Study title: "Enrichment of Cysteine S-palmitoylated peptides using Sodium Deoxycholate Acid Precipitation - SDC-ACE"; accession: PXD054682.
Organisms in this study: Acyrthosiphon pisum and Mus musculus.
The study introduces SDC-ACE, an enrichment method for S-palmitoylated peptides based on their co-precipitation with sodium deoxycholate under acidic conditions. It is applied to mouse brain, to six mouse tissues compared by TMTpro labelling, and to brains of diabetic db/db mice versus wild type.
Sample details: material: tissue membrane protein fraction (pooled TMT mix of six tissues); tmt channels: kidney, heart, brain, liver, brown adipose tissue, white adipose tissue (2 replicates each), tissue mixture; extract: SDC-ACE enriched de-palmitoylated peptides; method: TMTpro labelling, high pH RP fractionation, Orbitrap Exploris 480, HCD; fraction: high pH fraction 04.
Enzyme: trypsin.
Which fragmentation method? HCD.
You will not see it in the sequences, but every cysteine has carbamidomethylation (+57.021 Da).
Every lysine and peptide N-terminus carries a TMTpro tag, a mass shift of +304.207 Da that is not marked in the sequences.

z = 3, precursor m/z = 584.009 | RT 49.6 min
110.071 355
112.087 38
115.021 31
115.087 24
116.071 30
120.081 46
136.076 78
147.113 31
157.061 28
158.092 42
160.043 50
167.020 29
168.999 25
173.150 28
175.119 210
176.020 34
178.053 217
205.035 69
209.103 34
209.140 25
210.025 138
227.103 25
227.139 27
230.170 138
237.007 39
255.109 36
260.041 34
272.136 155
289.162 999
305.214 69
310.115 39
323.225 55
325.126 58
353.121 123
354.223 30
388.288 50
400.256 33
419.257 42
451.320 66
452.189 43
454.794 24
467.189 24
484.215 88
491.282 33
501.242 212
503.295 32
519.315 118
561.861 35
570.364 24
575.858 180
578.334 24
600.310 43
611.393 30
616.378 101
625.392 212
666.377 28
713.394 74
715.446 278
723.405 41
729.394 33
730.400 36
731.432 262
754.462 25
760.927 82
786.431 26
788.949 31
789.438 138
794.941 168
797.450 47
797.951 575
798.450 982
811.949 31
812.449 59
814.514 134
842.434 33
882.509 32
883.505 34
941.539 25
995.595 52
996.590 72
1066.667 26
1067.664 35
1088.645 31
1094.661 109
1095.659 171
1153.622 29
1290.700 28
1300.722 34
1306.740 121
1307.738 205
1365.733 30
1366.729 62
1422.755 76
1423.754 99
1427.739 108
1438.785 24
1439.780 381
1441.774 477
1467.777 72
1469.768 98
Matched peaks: 175.119 is y1; 289.162 is y2; 501.242 is y4; 600.310 is y5; 713.394 is y6; 842.434 is y7; 419.257 is b1; 454.794 is b3++; 519.315 is b4++; 575.858 is b5++; 625.392 is b6++; 731.432 is b8++; 158.092 is y1-NH3; 272.136 is y2-NH3; 484.215 is y4-NH3; 578.334 is precursor-NH3+++; 112.087 is imm. R-NH3; 305.214 is tag ion
Ranked matches: {"NGKELVPDNR": 0.99}
PTMs: only the fixed ones
Calculated mass: 1749.0030 Da
Bonds covered: 7 of 9
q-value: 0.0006
Observed mass: 1749.005 Da
Order not fixed by the main ion series: G2-K3, P7-D8